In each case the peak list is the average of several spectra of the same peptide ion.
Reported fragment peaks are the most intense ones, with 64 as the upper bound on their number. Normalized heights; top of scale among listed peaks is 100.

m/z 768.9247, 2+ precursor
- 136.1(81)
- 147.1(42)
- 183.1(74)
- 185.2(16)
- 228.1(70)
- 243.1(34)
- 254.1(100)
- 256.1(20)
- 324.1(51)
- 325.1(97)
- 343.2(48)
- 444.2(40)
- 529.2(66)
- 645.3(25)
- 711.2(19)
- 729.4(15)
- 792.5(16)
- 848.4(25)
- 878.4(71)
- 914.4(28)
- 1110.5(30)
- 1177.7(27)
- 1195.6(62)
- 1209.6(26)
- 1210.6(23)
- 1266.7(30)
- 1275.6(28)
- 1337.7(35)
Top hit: QAAAFGLSSVVYVPK
ID confidence: 90%
Modified residues: none; Molecular formula: C72H113N17O20; Monoisotopic mass: 1535.8348 Da; Explained intensity: 74%; Backbone bonds with an ion: 6 of 14
Fragment ions:
136.1 Y immonium
147.1 y1
183.1 b2-NH3
243.1 a3
254.1 b3-NH3
324.1 b4-H2O
325.1 b4-NH3 or y3-H2O
343.2 y3
529.2 b6-NH3
729.4 b8-NH3
878.4 y8
914.4 b10-H2O
1177.7 y11-H2O or b12-NH3
1195.6 y11
1266.7 y12
1275.6 b13-H2O
1337.7 y13

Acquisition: The sample comes from Zea mays. Precursor fragmentation: HCD. Fragment masses are of low resolution, good to about 0.5 m/z.